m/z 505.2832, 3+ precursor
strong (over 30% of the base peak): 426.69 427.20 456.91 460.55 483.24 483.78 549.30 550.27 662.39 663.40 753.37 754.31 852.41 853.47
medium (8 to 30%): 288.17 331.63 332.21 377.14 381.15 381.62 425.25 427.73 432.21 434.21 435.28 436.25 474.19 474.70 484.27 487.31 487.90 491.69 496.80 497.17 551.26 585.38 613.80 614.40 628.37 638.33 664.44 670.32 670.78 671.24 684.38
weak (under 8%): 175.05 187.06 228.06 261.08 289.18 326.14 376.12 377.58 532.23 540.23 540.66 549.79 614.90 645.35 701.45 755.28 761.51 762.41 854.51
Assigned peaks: [(175.05, "y1"), (288.17, "y2"), (435.28, "y3"), (549.30, "y4"), (662.39, "y5"), (331.63, "y5^2+"), (761.51, "y6"), (381.15, "y6^2+"), (638.33, "b3"), (753.37, "b4"), (852.41, "b5"), (426.69, "b5^2+"), (483.24, "b6^2+"), (540.23, "b7^2+"), (613.80, "b8^2+"), (670.32, "b9^2+"), (645.35, "y5-NH3"), (474.19, "y8^2+ or b6-H2O^2+"), (436.25, "y3 13C"), (754.31, "b4 13C"), (853.47, "b5 13C")]
ID: [+304.2071]-FDADVINFLR (99%)
Modified residues: a TMTpro tag on the N-terminus
Elemental formula: C64[13C]7H109N15[15N]2O19
Calculated mass: 1512.8261 Da
Precursor mass error: +1.1 ppm
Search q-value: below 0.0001
Protein: Nicotinate phosphoribosyltransferase (KY5_3057, A0A291Q9B2)
Organism: Streptomyces formicae
Neutral mass: 1512.828 Da
Residues the ladder does not order: F1-A3

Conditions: Species of origin: Streptomyces formicae. Sample details: material: whole-cell biomass; medium: SFM agar; time: 5 days growth. Enzyme used for proteolysis: trypsin. Fragmentation: CID; instrument: Orbitrap Eclipse. Expect fragment mass errors of up to 0.5 m/z.